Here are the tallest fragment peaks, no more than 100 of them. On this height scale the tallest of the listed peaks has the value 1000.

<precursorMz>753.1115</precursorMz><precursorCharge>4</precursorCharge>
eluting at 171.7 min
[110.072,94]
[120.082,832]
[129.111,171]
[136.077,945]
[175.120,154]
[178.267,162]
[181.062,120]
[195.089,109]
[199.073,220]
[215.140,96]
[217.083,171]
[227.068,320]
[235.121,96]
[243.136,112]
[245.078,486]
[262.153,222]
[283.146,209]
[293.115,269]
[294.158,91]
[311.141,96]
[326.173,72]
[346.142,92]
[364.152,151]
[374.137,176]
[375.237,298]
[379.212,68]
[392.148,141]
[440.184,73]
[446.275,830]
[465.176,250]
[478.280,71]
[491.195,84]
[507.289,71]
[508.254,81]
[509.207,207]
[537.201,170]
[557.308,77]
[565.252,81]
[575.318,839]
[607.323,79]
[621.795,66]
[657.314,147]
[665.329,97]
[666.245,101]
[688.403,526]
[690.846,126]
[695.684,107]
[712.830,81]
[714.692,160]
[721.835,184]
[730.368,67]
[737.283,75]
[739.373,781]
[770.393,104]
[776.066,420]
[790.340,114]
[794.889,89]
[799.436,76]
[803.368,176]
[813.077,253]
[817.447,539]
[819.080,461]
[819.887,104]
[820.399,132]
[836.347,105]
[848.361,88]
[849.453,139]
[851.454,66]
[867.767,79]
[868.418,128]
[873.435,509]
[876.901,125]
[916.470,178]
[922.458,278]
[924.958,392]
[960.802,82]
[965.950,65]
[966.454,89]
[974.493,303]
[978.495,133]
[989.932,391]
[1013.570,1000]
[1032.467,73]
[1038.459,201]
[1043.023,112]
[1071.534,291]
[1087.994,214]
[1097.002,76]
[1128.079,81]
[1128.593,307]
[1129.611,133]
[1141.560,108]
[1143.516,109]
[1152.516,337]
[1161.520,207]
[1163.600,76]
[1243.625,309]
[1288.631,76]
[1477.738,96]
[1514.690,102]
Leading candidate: EDFYEALGHVLEEPHDDPVELEALSR, very strong
Molecular formula: C133H197N33O47; Precursor mass error: +4.3 ppm; Bond coverage: 23 of 25; From protein: Lon protease (lon, Q2K9U5); Taxon: Rhizobium etli; Measured neutral mass: 3008.417 Da; Order taken from the database: P18-V19
What each peak is:
* 1013.570 = y_9
* 136.077 = imm. Y
* 575.318 = y_5
* 120.082 = imm. F
* 446.275 = y_4
* 739.373 = y_13^2
* 817.447 = y_7
* 688.403 = y_6
* 873.435 = y_23^3
* 245.078 = b_2
* 819.080 = y_22^3
* 776.066 = y_21^3
* 924.958 = y_16^2
* 989.932 = b_17-18^2
* 1152.516 = b_20-18^2
* 227.068 = b_2-18
* 1243.625 = y_11
* 1128.593 = y_10
* 974.493 = y_17^2
* 375.237 = y_3
* 1071.534 = y_19^2
* 922.458 = y_24^3
* 293.115 = internal-YE
* 465.176 = internal-PHDD
* 262.153 = y_2
* 1087.994 = b_19-18^2
* 283.146 = internal-FY-28
* 1161.520 = b_10
* 1038.459 = b_18-18^2
* 374.137 = b_3-18
* 217.083 = a_2
* 537.201 = b_4-18
* 714.692 = y_19^3
* 175.120 = y_1
* 364.152 = a_3
* 392.148 = b_3
* 868.418 = y_15^2
* 690.846 = y_12^2
* 1043.023 = y_18^2
* 243.136 = internal-LE
* 1143.516 = b_10-18
* 195.089 = internal-GH
* 695.684 = y_18^3
* 1514.690 = b_13-18
* 666.245 = b_5-18
* 311.141 = internal-FY
* 215.140 = internal-LE-28
* 1477.738 = y_13
* 235.121 = internal-PH
* 110.072 = imm. H
* 294.158 = internal-GHV
* 794.889 = y_14-18^2
* 960.802 = y_25^3
* 1128.079 = y_20^2
* 557.308 = y_5-18
* 799.436 = y_7-18
* 1097.002 = b_19^2
* 1163.600 = y_21^2
* 737.283 = b_6-18
* 440.184 = internal-FYE
* 326.173 = internal-PVE
* 507.289 = y_9^2
* 379.212 = internal-ALGH
* 730.368 = y_13-18^2

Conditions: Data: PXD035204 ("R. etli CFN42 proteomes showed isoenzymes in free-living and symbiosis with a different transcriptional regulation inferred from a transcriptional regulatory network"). The specimen is from Rhizobium etli CFN 42. Cells lysed in urea/CHAPS, reduced, alkylated with IAA, ethanol-precipitated, lysines chemically acetylated, trypsin-digested, SDC removed; nano-LC-MS/MS on Orbitrap, MaxQuant label-free identification. Sample details: strain: CFN42; material: bacteroids from root nodules; setting: symbiosis with Phaseolus vulgaris; time: 18 days post-inoculation. Protease for the digest: trypsin. Spectra were recorded on LTQ using HCD fragmentation.